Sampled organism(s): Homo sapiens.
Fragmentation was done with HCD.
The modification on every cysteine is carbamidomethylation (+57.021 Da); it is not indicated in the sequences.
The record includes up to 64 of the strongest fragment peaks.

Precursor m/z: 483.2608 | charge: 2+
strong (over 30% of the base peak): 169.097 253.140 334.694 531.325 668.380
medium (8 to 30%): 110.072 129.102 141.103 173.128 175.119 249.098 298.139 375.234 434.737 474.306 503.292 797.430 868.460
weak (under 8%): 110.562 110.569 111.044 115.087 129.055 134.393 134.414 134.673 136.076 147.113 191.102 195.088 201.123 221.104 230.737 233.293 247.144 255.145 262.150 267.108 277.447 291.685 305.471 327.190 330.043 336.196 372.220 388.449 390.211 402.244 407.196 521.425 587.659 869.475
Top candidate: PAEHGVLSR
Confidence in the match: almost certain
Alternatives: none
Theoretical neutral mass: 964.5090 Da
Cleavages seen: 8 of 8
Taxon: Homo sapiens
Labelled peaks:
175.12  y1 +R
262.15  y2 +S
375.23  y3 +L
474.31  y4 +V
531.33  y5 +G
668.38  y6 +H
334.69  y6++
797.43  y7 +E
868.46  y8 +A
434.74  y8++
169.10  b2 +PA
298.14  b3 +E
390.21  y7-H2O++
141.10  a2
173.13  int. LS-CO
195.09  int. HG
201.12  int. LS
249.10  int. EH-H2O
267.11  int. EH
110.07  imm(H)